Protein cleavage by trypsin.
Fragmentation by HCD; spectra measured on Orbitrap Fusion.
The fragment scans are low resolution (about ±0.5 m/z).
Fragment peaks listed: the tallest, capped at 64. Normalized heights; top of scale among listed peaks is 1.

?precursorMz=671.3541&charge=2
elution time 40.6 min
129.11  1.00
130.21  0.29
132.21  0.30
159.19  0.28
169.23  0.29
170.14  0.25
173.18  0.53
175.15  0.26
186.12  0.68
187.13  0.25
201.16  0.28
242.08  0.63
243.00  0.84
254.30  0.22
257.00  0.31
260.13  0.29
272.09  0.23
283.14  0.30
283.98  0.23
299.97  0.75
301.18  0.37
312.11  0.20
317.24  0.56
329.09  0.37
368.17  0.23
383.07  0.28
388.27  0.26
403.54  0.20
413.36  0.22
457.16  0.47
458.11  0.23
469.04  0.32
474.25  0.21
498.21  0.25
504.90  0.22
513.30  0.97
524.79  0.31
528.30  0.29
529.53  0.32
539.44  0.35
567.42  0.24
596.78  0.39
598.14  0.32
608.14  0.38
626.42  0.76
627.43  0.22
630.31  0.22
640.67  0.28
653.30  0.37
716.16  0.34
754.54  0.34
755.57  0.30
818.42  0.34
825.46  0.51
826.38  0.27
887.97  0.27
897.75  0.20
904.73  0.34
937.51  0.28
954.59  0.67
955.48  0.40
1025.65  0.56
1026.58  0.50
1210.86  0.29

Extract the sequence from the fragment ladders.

A neutral mass of 1340.694 Da follows from the precursor at m/z 671.3541 with charge 2+.

y ladder from the C-terminus, baseline water + proton = 19.018:
y1 132.21: +113.19 = L/I
y2 260.13: +127.92 = K/Q
y3 317.24: +57.11 = G
y4 388.27: +71.03 = A
Gap between the last y ion and the whole peptide (MH+): 953.43 = a gap, left open

b ions in order from the N-terminus, measured from a proton (1.007):
b(n) 513.30: +512.29 = a gap, left open
b(n) 626.42: +113.12 = L/I
b(n) 754.54: +128.12 = K/Q
b(n) 825.46: +70.92 = A
b(n) 954.59: +129.13 = E
b(n) 1025.65: +71.06 = A
Whole peptide (MH+, less water) minus the last b ion: 298.04 = a gap, left open

Result: {512.29}L(K/Q)AEAG(K/Q)L, incomplete where a mass is shown. I and L are not distinguished.

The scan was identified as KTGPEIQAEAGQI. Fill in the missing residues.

512.29: KTGPE, 512.259 by calculation
Calculated mass 1340.694 Da; observed 1340.694 Da.

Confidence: 99%
Assignments: b5 = 513.30 | b6 = 626.42 | b9 = 954.59 | y3 = 317.24 | b10 = 1025.65 | b8 = 825.46 | b9 isotope = 955.48 | b7 = 754.54 | y1 = 132.21 | y2 = 260.13 | b9-NH3 = 937.51 | b8 isotope = 826.38 | y4 = 388.27 | b6 isotope = 627.43 | b8^2+ = 413.36